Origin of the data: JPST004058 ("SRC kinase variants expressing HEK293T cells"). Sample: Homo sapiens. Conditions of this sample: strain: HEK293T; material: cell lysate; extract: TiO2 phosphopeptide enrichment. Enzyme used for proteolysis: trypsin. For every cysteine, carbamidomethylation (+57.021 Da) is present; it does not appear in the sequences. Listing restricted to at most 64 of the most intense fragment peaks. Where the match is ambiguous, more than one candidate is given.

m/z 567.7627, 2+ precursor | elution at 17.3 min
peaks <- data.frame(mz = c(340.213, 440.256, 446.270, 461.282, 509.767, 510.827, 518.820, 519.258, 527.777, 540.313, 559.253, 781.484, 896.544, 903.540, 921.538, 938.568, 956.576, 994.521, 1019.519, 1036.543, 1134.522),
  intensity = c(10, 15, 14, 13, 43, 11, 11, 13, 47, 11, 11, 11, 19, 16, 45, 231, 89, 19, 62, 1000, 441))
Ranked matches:
- RS[+79.9663]RSIS[+79.9663]LR, 25%
- RS[+79.9663]RS[+79.9663]ISLR, 20%
- RSRS[+79.9663]IS[+79.9663]LR, 15%
- other, 40%
Localization is not certain.
Observed mass: 1133.511 Da
Matched peaks (top candidate): 1134.52 = parent+; 559.25 = parent-NH3++